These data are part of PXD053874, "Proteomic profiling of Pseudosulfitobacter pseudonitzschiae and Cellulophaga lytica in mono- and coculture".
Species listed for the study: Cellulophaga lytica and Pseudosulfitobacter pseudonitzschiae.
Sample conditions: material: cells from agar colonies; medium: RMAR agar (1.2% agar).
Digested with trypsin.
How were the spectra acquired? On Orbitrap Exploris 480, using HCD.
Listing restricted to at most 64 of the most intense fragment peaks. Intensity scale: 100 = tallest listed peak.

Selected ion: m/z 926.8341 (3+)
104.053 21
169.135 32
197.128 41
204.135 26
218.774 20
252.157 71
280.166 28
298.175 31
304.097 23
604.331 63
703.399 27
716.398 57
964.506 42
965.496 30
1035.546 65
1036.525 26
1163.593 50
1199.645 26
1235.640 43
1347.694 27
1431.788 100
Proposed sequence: GDMLVKLEYNLAPVTVANFVSLAEGK (prob. 90%)
PTMs: none; Chemical formula: C126H204N30O38S; Calculated monoisotopic mass: 2777.4674 Da; Intensity explained: 75%; Cleavages seen: 8 of 25; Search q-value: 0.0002; Protein match: peptidylprolyl isomerase (Celly_0268, F0RH65); Location: 39-64; Taxon: Cellulophaga lytica; Measured neutral mass: 2777.480 Da; Residues the ladder does not order: G1-M3, L4-N10, L11-A12, P13-V16, N18-F19, S21-E24, G25-K26
Fragment assignments: 204.135 y2, 604.331 y6, 703.399 y7, 964.506 y9, 1035.546 y10, 1431.788 y14, 716.398 y14++, 304.097 b3, 1163.593 b10, 1347.694 b12, 169.135 internal PV-CO, 197.128 internal PV, 280.166 internal PVT-H2O, 298.175 internal PVT, 104.053 Imm-M